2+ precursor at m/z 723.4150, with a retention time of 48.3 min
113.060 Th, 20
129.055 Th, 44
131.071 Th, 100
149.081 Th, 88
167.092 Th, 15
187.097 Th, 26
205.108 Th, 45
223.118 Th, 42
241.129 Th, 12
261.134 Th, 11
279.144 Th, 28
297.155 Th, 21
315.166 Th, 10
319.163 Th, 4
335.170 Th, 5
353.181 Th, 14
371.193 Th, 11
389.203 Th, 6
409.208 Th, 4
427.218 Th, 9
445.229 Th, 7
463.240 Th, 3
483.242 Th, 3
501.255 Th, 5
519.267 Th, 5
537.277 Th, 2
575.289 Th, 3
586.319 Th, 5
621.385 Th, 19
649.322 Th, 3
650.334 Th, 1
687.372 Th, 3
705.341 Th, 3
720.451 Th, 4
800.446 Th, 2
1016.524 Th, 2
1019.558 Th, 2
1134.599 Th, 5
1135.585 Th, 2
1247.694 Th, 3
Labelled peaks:
621.385 y5+
720.451 y6+
1019.558 y9+
1134.599 y10+
1247.694 y11+
Proposed peptides:
1. VVIDNNAVPHLVR	0.90
Modified residues: none
Elemental formula: C64H108N20O18
Mass error: +0.3 ppm
Source protein: Importin subunit alpha (PF3D7_0812400, Q8IAW0)
Position in protein: 172-184
Species: Plasmodium falciparum

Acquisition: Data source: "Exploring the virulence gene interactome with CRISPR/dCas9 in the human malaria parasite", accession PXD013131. The sample was obtained from Plasmodium falciparum 3D7. The study identifies proteins associated with var virulence gene regulatory elements in Plasmodium falciparum by targeting a tagged, catalytically inactive Cas9 to var promoters or introns, cross-linking, and immunoprecipitating chromatin for label-free proteomics. A non-targeted dCas9 strain served as background control, with replicate immunoprecipitations per strain. Conditions of this sample: strain: 3D7. Cleavage enzyme: trypsin. Spectra from Q Exactive HF-X, fragmentation method HCD.